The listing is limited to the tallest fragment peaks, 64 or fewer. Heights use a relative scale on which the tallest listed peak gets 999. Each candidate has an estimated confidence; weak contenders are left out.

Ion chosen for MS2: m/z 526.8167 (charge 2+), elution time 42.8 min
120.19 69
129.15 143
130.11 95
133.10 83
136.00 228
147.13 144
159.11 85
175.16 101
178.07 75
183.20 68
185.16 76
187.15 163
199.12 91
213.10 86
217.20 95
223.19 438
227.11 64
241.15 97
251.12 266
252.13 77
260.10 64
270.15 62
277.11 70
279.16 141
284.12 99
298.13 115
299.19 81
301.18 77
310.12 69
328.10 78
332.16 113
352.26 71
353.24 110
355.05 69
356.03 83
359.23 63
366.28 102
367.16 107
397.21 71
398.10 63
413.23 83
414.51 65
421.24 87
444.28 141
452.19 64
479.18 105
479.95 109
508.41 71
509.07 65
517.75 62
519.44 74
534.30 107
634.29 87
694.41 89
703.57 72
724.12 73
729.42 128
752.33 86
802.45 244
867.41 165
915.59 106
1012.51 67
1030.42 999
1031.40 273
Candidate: HIVALC(+57.02)VLK - almost certain
Precursor error: -2.3 ppm
Cleavages seen: 8 of 8
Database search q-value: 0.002
Taxon: Homo sapiens
Observed mass: 1051.619 Da
Specificity: one end was not made by the enzyme
Order not shown by the fragments: none
Matched peaks:
129.15,y1-H2O
147.13,y1
223.19,a2
251.12,b2
332.16,b3-H2O
352.26,y6++
359.23,y3
397.21,b7++
421.24,b4
517.75,precursor-H2O++
534.30,b5
694.41,b6
802.45,y7
915.59,y8

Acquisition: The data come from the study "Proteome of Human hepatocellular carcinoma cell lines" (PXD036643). The origin of the sample is Homo sapiens. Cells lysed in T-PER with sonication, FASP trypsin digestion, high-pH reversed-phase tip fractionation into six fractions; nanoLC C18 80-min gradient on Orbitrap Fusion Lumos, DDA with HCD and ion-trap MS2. Recorded for this sample: run type: fraction series; strain: HCCLM3; material: cultured cells; health: hepatocellular carcinoma; medium: DMEM with 10% fetal bovine serum; extract: whole-cell lysate tryptic peptides, high-pH reversed-phase fractionated; fraction: 1. Digestion protease: trypsin. Which fragmentation method? HCD. The fragment scans are low resolution (about ±0.5 m/z).